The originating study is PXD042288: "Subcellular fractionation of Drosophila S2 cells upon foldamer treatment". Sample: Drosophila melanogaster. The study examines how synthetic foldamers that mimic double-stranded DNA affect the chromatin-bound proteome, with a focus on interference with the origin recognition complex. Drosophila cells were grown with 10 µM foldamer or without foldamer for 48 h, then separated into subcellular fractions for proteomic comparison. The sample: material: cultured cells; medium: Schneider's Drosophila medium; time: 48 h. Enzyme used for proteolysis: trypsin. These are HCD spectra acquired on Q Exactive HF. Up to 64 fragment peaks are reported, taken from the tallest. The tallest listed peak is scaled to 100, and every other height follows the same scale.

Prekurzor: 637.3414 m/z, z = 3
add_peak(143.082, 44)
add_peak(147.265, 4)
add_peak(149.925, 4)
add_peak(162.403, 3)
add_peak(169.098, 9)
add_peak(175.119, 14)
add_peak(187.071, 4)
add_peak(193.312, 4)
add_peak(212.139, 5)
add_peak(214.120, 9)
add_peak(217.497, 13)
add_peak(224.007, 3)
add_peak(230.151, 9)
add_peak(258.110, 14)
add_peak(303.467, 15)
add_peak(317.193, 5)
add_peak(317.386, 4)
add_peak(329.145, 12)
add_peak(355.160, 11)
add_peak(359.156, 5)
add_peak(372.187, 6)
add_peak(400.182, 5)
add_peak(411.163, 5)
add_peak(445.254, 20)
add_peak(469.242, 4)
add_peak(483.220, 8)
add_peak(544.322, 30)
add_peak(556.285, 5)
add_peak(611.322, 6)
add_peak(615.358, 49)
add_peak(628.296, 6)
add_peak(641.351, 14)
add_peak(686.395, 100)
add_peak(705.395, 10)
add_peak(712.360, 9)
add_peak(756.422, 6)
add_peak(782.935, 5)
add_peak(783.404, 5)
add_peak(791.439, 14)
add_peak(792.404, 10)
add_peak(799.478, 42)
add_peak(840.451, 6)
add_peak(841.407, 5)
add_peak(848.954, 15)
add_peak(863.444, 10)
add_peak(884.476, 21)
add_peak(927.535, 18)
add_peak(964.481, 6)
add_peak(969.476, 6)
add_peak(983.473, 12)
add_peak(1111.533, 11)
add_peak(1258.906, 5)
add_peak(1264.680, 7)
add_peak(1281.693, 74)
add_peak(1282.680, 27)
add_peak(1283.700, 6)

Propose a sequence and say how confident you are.
#1 AAADATKPEQQLAAVQAAR: high, 99%

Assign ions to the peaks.
- y7+, 686.395
- y12+, 1281.693
- y6+, 615.358
- b2+, 143.082
- y8+, 799.478
- y5+, 544.322
- y17++, 884.476
- y4+, 445.254
- y9+, 927.535
- y16++, 848.954
- y15++, 791.439
- y1+, 175.119
- int(EQ), 258.110
- y12++, 641.351
- b10+, 983.473
- b4+, 329.145
- b11+, 1111.533
- int(PEQ), 355.160
- y13++, 705.395
- int(TK), 230.151
- b3+, 214.120
- b6-H2O+, 483.220
- b7-H2O+, 611.322
- a5+, 372.187
- y3+, 317.193
- int(ADAT), 359.156
- b5+, 400.182
- y15-NH3++, 782.935
- int(TK-H2O), 212.139
- int(AD), 187.071

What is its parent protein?
Karyopherin alpha 3 (Kap-alpha3, O76522), residues 73 to 91.

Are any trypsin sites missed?
Missed cleavages: none.

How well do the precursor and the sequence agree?
Error in ppm: +0.3 (calculated m/z 637.3412).